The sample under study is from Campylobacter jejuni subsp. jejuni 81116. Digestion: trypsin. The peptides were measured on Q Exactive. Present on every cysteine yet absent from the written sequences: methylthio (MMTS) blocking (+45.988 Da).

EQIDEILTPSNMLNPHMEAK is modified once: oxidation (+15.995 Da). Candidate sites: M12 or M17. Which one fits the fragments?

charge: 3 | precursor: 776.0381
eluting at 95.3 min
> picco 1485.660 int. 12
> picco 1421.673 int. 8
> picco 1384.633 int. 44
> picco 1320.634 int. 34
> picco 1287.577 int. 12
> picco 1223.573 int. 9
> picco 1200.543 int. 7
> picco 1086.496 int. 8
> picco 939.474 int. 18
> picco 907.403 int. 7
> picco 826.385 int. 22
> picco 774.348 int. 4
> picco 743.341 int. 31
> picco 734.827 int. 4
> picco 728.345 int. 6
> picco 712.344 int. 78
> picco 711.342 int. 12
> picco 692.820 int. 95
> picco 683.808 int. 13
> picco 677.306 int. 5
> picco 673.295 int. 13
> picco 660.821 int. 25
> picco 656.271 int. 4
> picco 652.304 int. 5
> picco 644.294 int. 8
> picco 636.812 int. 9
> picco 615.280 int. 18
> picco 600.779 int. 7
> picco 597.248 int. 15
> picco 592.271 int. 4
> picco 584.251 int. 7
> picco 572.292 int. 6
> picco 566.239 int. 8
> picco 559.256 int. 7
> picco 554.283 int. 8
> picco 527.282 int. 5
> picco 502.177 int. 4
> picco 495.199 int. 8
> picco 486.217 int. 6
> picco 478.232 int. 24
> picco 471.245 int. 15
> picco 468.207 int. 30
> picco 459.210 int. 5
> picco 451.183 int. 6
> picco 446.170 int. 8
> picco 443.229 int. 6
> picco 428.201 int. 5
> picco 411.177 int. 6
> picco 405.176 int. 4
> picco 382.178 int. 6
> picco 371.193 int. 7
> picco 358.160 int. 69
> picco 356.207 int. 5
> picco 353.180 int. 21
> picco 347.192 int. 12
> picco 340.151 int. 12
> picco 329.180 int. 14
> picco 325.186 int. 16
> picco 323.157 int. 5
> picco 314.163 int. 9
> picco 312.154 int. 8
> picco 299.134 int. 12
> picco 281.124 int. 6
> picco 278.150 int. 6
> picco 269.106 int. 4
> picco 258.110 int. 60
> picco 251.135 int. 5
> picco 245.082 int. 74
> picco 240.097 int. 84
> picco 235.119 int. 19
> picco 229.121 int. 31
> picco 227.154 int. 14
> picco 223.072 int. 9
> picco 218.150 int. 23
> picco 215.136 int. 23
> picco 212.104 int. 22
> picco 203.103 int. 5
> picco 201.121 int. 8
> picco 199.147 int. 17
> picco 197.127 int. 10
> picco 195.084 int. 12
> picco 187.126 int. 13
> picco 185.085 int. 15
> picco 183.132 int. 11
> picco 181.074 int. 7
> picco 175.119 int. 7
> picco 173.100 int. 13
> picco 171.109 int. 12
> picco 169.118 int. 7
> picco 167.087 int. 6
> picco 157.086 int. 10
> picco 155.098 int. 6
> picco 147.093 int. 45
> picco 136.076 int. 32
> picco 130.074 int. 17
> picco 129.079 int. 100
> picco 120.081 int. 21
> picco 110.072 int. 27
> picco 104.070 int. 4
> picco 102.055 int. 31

y(5) at 615.280, y(6) at 712.344 and y(7) at 826.385 can be explained by M12 but not by M17. The location is M12: EQIDEILTPSNM[+15.9949]LNPHMEAK.

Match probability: 0.99
Fragment assignments: 692.820 [y(12)++]; 240.097 [b(2)-H2O]; 712.344 [y(6)]; 358.160 [internal IDE]; 258.110 [b(2)]; 1384.633 [y(12)]; 1320.634 [y(12)-CH4SO]; 102.055 [a(1)]; 743.341 [y(13)++]; 468.207 [b(4)-H2O]; 110.072 [imm H]; 660.821 [y(12)-CH4SO++]; 478.232 [y(4)]; 218.150 [y(2)]; 212.104 [internal NP]; 826.385 [y(7)]; 353.180 [b(3)-H2O]; 235.119 [internal PH]; 615.280 [y(5)]; 939.474 [y(8)]; 325.186 [internal LNP]; 471.245 [internal IDEI]; 597.248 [b(5)-H2O]; 329.180 [y(3)-H2O]; 683.808 [y(12)-H2O++]; 673.295 [internal PSNM[+15.9949]LN]; 347.192 [y(3)]; 711.342 [y(13)-CH4SO++]; 1287.577 [y(11)]; 340.151 [internal IDE-H2O]; 1485.660 [y(13)]; 299.134 [internal PSN]; 1223.573 [b(11)-NH3]; 446.170 [internal PSNM[+15.9949]]; 201.121 [y(2)-NH3]; 566.239 [internal PHMEA]; 1086.496 [y(9)]; 495.199 [internal PHME]; 1421.673 [y(13)-CH4SO]; 644.294 [y(11)++]; 559.256 [internal PSNM[+15.9949]L]; 600.779 [y(10)++]; 371.193 [b(3)]; 1200.543 [y(10)]; 281.124 [internal PSN-H2O]; 728.345 [b(6)]; 486.217 [b(4)]; 734.827 [y(13)-NH3++]; 592.271 [y(10)-NH3++]; 269.106 [internal HM]